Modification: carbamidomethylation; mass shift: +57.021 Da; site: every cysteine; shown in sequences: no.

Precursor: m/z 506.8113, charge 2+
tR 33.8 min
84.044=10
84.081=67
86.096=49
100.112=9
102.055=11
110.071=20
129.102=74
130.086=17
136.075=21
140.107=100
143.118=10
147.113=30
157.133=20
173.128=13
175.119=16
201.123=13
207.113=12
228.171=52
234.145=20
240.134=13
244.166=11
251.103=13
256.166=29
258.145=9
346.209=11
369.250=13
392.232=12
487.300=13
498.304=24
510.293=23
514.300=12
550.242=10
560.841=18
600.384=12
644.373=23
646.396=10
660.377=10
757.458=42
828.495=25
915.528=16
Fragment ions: 147.113 is y1 +K; 346.209 is y3 +AQ; 644.373 is y5 +NK[+56.0262]; 757.458 is y6 +I; 828.495 is y7 +A; 256.166 is b2 +K[+56.0262]A; 369.250 is b3 +I; 129.102 is y1-H2O; 130.086 is y1-NH3; 258.145 is y2-NH3; 157.133 is a1; 228.171 is a2; 84.044 is imm(Q-NH3); 84.081 is imm(K-NH3); 86.096 is imm(L/I)
Peptide candidates:
  K[+56.0262]AINK[+56.0262]AQK	high
Molecular formula: C45H81N13O13
Calculated mass: 1011.6077 Da
Share of listed intensity explained: 52%
Protein's organism: Homo sapiens
Precursor neutral mass: 1011.608 Da

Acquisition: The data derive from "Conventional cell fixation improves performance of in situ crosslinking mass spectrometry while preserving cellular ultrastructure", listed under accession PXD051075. The study's record names Escherichia coli and Homo sapiens. Experimental condition: strain: A549; material: cells; treatment: 4% formaldehyde fixation; dose: 1 mM labeling reagent; time: 30 min labeling; medium: Ham's F-12K with 10% FBS. The sample was digested using trypsin. Instrument: Orbitrap Eclipse; fragmentation: HCD.